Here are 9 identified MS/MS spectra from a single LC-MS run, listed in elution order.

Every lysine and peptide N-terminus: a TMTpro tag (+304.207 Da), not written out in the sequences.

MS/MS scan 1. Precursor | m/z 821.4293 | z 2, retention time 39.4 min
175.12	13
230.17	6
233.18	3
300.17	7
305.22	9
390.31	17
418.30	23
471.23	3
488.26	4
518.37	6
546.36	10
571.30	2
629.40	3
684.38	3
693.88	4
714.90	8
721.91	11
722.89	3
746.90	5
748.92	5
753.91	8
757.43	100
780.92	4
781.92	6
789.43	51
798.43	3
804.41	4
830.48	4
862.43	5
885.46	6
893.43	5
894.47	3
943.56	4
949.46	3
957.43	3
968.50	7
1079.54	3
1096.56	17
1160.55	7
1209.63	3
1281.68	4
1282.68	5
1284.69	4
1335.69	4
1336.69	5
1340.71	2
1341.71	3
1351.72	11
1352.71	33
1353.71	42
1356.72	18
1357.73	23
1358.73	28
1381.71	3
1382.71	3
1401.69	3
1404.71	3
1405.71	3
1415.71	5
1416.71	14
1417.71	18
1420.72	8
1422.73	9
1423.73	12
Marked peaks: y1 175.12, y4 488.26, y7 862.43, y8 949.46, b1 418.30, b2 546.36, b5 894.47, y4-NH3 471.23, y5-CH4SO 571.30, y6-CH4SO 684.38, y7-CH4SO 798.43, y8-CH4SO 885.46, y10-CH4SO 1160.55, b3-CH4SO 629.40, b5-CH4SO 830.48, b6-CH4SO 943.56, a1 390.31, a2 518.37, parent-CH4SO^2 789.43, intact tag 305.22
Potential peptides:
- IQM[+15.9949]SNLM[+15.9949]NQAR (confidence 0.90)

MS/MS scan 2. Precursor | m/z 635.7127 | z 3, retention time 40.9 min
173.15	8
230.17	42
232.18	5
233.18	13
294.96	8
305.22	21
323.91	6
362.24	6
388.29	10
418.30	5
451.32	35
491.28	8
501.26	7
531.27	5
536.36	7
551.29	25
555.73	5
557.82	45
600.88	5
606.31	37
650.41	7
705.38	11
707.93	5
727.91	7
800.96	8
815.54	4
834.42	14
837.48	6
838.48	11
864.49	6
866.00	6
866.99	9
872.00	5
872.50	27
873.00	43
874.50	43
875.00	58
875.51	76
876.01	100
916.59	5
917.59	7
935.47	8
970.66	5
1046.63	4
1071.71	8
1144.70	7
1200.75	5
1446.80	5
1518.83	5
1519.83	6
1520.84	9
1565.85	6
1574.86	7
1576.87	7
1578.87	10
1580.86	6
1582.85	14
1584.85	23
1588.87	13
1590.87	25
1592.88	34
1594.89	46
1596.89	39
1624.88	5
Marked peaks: y1 451.32, y3 970.66, y4 1071.71, y4^2 536.36, y5 1200.75, y5^2 600.88, y6^2 650.41, y7^2 707.93, b1 362.24, b2 491.28, b3 606.31, b4 705.38, b5 834.42, b6 935.47, b8^2 727.91, intact tag 305.22
Potential peptides:
- GEDVETSKK (confidence 0.99)

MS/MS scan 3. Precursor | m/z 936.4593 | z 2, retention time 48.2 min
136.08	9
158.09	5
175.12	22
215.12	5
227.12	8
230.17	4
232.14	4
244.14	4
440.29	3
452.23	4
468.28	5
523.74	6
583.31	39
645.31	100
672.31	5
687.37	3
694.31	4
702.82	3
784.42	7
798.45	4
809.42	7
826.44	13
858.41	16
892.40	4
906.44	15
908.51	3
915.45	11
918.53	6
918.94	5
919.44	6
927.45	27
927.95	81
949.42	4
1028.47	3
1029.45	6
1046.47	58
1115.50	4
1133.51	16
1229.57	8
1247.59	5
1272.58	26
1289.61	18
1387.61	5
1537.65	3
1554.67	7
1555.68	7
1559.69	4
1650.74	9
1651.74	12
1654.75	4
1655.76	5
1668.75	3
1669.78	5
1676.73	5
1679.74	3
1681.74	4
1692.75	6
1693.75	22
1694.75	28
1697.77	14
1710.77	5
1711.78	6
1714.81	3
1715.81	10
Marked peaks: y1 175.12, y2 232.14, y4 452.23, y6 672.31, y8 892.40, y9 949.42, y10 1046.47, y10^2 523.74, y12 1289.61, y12^2 645.31, y13^2 702.82, b1 468.28, b2 583.31, b4 826.44, y1-NH3 158.09, y2-NH3 215.12, y10-NH3 1029.45, y12-NH3 1272.58, y13-NH3 1387.61, y13-NH3^2 694.31, b4-NH3 809.42, a1 440.29, a4 798.45, parent-H2O^2 927.45, parent-NH3^2 927.95, int. SR 244.14, Imm-Y 136.08
Potential peptides:
- YDSRPGGYGYGYGR (confidence 0.99)

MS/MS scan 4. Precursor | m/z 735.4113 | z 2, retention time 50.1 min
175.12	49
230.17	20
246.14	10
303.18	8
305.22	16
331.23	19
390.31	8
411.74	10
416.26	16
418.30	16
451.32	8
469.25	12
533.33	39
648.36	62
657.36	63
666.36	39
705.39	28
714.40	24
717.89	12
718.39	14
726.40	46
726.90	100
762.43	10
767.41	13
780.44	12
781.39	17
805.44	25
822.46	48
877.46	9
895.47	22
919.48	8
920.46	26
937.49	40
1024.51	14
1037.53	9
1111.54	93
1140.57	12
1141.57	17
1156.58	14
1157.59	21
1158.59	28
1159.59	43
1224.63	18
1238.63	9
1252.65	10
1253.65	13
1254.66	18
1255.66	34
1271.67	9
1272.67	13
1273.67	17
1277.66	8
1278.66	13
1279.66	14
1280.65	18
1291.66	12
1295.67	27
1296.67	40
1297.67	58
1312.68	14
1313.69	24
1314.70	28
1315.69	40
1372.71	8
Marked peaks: y1 175.12, y2 303.18, y3 416.26, y6 822.46, y6^2 411.74, y7 937.49, y7^2 469.25, b1 418.30, b2 533.33, b3 648.36, y6-NH3 805.44, y7-H2O 919.48, y7-NH3 920.46, b6-NH3 1037.53, a1 390.31, parent-H2O^2 726.40, parent-NH3^2 726.90, intact tag 305.22
Potential peptides:
- LDDSYRLQR (confidence 0.99)

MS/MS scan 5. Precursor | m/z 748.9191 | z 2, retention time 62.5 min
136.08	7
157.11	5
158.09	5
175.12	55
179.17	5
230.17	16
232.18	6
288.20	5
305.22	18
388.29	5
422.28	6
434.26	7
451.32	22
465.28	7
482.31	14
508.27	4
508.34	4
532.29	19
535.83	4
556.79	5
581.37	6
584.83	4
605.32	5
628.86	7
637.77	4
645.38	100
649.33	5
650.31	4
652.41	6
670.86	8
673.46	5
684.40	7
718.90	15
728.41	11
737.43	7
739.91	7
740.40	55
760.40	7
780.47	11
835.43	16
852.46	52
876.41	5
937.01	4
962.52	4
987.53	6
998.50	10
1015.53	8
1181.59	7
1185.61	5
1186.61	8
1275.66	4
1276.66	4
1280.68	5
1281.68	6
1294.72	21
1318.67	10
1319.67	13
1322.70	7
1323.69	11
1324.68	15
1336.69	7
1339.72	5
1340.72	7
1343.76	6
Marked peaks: y1 175.12, y2 288.20, y4 482.31, y5 645.38, y6 760.40, y8^2 532.29, b1 434.26, b3 737.43, b4 852.46, b5 1015.53, b5^2 508.27, b6^2 556.79, b7^2 605.32, y1-H2O 157.11, y1-NH3 158.09, y4-NH3 465.28, b4-NH3 835.43, b5-NH3 998.50, a5 987.53, parent-H2O^2 739.91, parent-NH3^2 740.40, Imm-Y 136.08, intact tag 305.22
Potential peptides:
- EFRDYPPLR (confidence 0.99)

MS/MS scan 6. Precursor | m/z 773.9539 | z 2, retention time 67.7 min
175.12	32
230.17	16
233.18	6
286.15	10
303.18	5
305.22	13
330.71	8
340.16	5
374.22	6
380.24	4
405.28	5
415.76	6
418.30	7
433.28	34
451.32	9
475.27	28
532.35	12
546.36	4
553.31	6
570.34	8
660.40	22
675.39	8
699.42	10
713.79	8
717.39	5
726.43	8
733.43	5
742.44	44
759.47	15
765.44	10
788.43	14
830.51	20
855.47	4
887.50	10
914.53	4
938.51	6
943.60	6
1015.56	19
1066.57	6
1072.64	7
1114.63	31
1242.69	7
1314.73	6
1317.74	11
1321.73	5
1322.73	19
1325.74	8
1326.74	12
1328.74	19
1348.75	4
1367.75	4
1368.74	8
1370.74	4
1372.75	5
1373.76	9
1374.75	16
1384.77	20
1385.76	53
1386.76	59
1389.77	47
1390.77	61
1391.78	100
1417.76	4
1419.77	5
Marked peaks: y1 175.12, y2 303.18, y3 374.22, y4 475.27, y6 717.39, y7 788.43, y8 887.50, y9 1015.56, y10 1114.63, b1 433.28, b2 532.35, b3 660.40, b4 759.47, b5 830.51, b6 943.60, b7 1072.64, y2-NH3 286.15, a1 405.28, parent-NH3^2 765.44, intact tag 305.22
Potential peptides:
- QVQVALETAQR (confidence 0.99)

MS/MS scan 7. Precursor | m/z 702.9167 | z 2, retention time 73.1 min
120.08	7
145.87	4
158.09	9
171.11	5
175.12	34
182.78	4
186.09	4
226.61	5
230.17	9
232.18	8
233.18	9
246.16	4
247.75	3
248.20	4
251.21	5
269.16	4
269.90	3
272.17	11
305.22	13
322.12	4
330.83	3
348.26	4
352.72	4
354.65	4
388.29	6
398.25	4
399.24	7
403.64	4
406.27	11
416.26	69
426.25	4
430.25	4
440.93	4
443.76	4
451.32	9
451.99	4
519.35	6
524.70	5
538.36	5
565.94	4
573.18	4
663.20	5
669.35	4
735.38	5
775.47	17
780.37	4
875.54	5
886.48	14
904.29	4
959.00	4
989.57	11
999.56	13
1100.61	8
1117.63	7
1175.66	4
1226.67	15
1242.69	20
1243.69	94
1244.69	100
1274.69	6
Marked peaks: y1 175.12, y3 416.26, y8 886.48, y9 999.56, b1 406.27, b2 519.35, b5 775.47, b7 989.57, b8 1117.63, y1-NH3 158.09, y3-H2O 398.25, y3-NH3 399.24, intact tag 305.22
Potential peptides:
- TIGQAVDQIR (confidence 0.98)

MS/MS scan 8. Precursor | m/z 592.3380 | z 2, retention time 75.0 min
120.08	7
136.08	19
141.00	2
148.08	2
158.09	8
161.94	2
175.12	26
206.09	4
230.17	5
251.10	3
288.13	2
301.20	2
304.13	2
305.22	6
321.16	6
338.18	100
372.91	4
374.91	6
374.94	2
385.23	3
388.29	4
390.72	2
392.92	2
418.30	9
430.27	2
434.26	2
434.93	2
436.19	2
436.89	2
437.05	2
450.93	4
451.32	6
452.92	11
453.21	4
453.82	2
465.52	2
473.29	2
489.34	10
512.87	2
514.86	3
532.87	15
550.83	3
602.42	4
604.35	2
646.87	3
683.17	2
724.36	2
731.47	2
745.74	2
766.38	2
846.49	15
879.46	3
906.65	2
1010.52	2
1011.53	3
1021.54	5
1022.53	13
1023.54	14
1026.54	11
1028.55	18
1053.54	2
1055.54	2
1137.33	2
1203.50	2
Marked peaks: y1 175.12, y2 338.18, y3 453.21, y6 766.38, b1 418.30, b2 489.34, b3 602.42, b4 731.47, b5 846.49, y1-NH3 158.09, y2-NH3 321.16, y3-NH3 436.19, Imm-Y 136.08, intact tag 305.22
Potential peptides:
- LAIEDYR (confidence 0.98)

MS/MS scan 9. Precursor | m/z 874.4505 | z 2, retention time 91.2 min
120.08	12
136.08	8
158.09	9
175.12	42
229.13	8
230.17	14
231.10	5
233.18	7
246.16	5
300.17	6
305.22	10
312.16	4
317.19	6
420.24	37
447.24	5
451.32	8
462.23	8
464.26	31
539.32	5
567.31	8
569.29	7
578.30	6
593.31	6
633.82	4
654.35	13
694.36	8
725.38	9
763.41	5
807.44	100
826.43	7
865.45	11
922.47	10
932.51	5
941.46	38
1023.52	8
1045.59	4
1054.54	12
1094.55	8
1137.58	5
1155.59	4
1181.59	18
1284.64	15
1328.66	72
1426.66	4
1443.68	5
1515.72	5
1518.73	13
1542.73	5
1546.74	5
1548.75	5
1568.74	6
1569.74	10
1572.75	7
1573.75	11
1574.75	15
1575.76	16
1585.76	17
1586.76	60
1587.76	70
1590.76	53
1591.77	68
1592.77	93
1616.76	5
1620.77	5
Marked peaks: y1 175.12, y2 246.16, y3 317.19, y4 464.26, y5 593.31, y6 694.36, y7 807.44, y8 922.47, y9 1023.52, y10 1094.55, y11 1181.59, y12 1328.66, b1 420.24, b2 567.31, b3 654.35, b4 725.38, b5 826.43, b6 941.46, b7 1054.54, b8 1155.59, b9 1284.64, y1-NH3 158.09, y2-NH3 229.13, y3-NH3 300.17, y4-NH3 447.24, b8-H2O 1137.58, a2 539.32, parent-H2O^2 865.45, int. TE 231.10, Imm-F 120.08, intact tag 305.22
Potential peptides:
- DFSATDLTEFAAR (confidence 0.99)

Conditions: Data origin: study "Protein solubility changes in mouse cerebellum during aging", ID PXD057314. Sampled organism(s): Mus musculus. The sample: run type: fraction series; material: cerebellum; fraction: 64. Peptides were generated by digestion with trypsin. Instrument: Orbitrap Exploris 480, HCD.